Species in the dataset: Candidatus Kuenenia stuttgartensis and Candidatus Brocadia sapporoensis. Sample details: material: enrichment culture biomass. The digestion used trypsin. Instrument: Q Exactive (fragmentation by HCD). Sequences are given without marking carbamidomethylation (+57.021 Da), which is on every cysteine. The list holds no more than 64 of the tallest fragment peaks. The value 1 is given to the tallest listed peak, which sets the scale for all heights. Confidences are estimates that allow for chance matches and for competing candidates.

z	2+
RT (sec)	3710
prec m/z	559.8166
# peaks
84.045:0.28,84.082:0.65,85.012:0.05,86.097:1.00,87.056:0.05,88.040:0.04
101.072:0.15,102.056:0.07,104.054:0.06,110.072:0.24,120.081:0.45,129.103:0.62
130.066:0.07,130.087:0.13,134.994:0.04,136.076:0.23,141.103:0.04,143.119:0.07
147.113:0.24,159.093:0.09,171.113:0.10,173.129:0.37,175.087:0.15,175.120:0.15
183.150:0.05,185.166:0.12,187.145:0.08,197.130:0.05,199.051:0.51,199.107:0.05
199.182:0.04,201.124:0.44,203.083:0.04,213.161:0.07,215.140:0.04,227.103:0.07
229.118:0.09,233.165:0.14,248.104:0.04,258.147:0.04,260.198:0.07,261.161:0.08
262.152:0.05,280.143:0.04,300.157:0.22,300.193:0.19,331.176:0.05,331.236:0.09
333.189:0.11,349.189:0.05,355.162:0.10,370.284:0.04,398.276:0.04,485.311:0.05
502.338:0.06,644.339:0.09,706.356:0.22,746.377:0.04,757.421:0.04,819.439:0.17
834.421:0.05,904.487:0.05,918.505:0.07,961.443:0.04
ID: SLVIFPEGTR, low, 50% or SIVIFPEGTR, low, 50%
These differ only by I and L, which have the same mass.
Ions assigned under the best match: 84.045 immonium E-H2O, 86.097 immonium L/I, 102.056 immonium E, 120.081 immonium F, 173.129 a2, 175.120 y1, 201.124 b2, 280.143 y5^2+, 300.193 b3, 333.189 y3, 706.356 y6, 819.439 y7, 918.505 y8